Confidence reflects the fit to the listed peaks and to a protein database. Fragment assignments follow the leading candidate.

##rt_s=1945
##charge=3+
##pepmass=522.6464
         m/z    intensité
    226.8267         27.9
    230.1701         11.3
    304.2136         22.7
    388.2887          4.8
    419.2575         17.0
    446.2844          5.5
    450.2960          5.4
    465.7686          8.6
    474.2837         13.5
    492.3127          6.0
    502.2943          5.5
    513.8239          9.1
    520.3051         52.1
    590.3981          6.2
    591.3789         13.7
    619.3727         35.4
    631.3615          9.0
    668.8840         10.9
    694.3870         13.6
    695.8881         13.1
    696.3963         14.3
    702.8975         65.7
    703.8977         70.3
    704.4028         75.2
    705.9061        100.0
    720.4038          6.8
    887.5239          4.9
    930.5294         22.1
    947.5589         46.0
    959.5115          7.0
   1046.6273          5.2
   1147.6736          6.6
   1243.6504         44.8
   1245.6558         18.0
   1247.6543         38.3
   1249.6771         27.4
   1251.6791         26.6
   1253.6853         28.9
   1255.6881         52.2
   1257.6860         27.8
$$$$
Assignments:
mz,ion
304.2136,y2^2+
419.2575,b1
465.7686,y5-17^2+
474.2837,y5^2+
492.3127,a2
502.2943,b2-18
520.3051,b2
590.3981,y2-17
591.3789,a3
619.3727,b3
930.5294,y5-17
947.5589,y5
959.5115,b6
1046.6273,y6
1147.6736,y7
Leading candidate: (tmtpro)-NTVPNEK(tmtpro)R 0.98
Modified residues: a TMTpro tag on the N-terminus and a TMTpro tag on K7; Molecular formula: C55[13C]14H118N16[15N]4O20; Mass error: -0.6 ppm; Taxon: Bdellovibrio bacteriovorus; Observed mass: 1564.917 Da; Residues whose order the peaks leave open: P4-E6, K7-R8

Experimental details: Species: Bdellovibrio bacteriovorus HD100. Peptides were generated by digestion with trypsin. Acquired on Orbitrap Fusion Lumos.